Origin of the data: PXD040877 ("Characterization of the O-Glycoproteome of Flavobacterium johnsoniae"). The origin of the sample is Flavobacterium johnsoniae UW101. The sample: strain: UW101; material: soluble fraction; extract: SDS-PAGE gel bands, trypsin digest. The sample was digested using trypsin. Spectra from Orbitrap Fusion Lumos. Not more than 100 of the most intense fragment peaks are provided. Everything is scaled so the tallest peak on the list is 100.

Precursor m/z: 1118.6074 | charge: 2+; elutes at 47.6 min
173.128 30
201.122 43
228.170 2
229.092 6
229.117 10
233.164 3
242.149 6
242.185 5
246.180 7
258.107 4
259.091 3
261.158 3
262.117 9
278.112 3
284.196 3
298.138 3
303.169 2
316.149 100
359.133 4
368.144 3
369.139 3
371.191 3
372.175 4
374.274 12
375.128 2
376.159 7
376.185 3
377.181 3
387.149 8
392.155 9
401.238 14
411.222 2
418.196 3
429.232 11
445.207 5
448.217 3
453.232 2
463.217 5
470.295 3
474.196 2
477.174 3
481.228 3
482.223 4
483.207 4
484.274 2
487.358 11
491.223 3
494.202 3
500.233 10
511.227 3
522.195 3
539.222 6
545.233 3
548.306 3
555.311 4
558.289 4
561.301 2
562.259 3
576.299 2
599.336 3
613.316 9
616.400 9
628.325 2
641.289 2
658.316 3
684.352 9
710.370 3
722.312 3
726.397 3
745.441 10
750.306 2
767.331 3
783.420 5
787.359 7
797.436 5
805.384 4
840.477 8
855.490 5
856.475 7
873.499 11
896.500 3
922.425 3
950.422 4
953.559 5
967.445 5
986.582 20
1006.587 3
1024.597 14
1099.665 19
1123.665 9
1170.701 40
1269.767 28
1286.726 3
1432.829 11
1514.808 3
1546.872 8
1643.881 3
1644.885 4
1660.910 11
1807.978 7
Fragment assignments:
mz,ion
246.180,y2 +VK
374.274,y3 +K
487.358,y4 +L
616.400,y5 +E
745.441,y6 +E
873.499,y7 +Q
986.582,y8 +L
1099.665,y9 +L
1170.701,y10 +A
1269.767,y11 +V
1432.829,y12 +Y
1546.872,y13 +N
1660.910,y14 +N
1807.978,y15 +F
201.122,b2 +SI
316.149,b3 +D
429.232,b4 +I
576.299,b5 +F
967.445,b8 +NNY
228.170,y2-H2O
855.490,y7-H2O
856.475,y7-NH3
1643.881,y14-NH3
298.138,b3-H2O
411.222,b4-H2O
558.289,b5-H2O
787.359,b7-NH3
950.422,b8-NH3
173.128,a2
401.238,a4
548.306,a5
229.092,int(NN)
229.117,int(ID)
233.164,int(IF-CO)
242.149,int(LQ)
242.185,int(LK)
258.107,int(QE)
259.091,int(EE)
261.158,int(IF)
262.117,int(FN)
278.112,int(NY)
284.196,int(VAL)
369.139,int(QEE-H2O)
371.191,int(LQE)
372.175,int(EEL)
376.159,int(FNN)
376.185,int(DIF)
377.181,int(NYV)
387.149,int(QEE)
392.155,int(NNY)
448.217,int(NYVA)
470.295,int(ELKV)
484.274,int(LLQE)
491.223,int(NNYV)
500.233,int(LQEE)
539.222,int(FNNY)
1644.885,y14-NH3 M+1
Best candidate: SIDIFNNYVALLQEELKVK (0.99)
Calculated mass: 2235.2151 Da
Share of listed intensity explained: 77%
Bond coverage: 16 of 18
Taxon: Flavobacterium johnsoniae